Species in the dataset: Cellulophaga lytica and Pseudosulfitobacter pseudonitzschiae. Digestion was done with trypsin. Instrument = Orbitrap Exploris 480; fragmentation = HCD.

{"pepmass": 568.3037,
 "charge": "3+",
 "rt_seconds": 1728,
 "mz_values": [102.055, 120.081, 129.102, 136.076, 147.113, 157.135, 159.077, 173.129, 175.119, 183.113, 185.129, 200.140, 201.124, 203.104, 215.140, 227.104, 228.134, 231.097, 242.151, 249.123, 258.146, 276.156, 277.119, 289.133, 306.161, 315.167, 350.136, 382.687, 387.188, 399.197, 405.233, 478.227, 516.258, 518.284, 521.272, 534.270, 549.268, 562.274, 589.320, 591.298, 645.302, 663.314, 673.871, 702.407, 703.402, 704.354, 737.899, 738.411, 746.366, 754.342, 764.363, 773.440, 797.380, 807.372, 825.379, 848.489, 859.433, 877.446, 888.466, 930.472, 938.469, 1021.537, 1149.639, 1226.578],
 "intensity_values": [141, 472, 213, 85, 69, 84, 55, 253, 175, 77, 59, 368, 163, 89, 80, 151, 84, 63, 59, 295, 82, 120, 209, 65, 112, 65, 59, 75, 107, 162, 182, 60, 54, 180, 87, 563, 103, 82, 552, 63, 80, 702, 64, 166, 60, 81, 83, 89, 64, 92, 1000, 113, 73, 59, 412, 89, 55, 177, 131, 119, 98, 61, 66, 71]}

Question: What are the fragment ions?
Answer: immonium E (102.06), y1-18 (129.10), y1 (147.11), a2 (173.13), b2-18 (183.11), b2 (201.12), y3^2 (203.10), y2-18 (258.15), y2 (276.16), y3-18 (387.19), y4 (518.28), y5 (589.32), y6 (702.41), y7 (773.44), y8 (888.47)

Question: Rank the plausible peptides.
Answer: SIIQGSASADAIALEEK (prob. 0.99)
Probable co-eluting peptide: FEAKDYALTEEVMR, 3+, precursor 567.95. Ions: y1 (175.12), b2 (277.12), y2 (306.16), y4 (534.27), y5 (663.31), b6 (754.34), y6 (764.36), b7 (825.38), y7 (877.45), b8 (938.47), y10 (1226.58)